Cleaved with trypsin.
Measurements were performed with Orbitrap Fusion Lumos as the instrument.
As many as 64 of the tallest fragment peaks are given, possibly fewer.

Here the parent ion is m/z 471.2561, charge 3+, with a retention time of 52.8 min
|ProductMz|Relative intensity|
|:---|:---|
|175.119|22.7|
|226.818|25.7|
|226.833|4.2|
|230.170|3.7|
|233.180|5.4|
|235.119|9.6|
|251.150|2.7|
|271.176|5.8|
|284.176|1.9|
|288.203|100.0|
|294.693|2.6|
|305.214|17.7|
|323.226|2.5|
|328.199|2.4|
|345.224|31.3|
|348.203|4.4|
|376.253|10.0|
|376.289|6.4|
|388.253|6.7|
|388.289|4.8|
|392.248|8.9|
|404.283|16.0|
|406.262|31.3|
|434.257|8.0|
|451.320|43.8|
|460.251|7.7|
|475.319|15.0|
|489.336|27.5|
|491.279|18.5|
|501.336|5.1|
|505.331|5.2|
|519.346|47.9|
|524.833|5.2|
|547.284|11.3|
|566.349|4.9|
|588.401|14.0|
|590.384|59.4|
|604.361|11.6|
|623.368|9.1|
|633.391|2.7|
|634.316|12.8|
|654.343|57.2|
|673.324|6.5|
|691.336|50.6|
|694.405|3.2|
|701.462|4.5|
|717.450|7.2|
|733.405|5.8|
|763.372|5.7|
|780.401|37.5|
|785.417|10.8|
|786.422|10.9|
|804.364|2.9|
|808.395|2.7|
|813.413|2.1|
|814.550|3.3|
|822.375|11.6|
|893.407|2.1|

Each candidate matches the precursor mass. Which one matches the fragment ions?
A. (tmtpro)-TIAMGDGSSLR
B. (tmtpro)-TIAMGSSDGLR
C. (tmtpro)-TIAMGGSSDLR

The peptide is (tmtpro)-TIAMGSSDGLR (B). The counts of b and y ions that match are 9 for A, 12 for B and 9 for C.

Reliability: confident
Assignments: 175.119 is y1, 288.203 is y2, 345.224 is y3, 460.251 is y4, 547.284 is y5, 634.316 is y6, 691.336 is y7, 822.375 is y8, 893.407 is y9, 406.262 is b1, 519.346 is b2, 590.384 is b3, 271.176 is y2-17, 328.199 is y3-17, 673.324 is y7-18, 804.364 is y8-18, 501.336 is b2-18, 305.214 is intact tag
Looks chimeric with: (tmtpro)-VAEETPHLIHK(tmtpro) (4+), giving 451.320 is y1, 475.319 is b2, 604.361 is b3, 701.462 is y3, 733.405 is b4, 814.550 is y4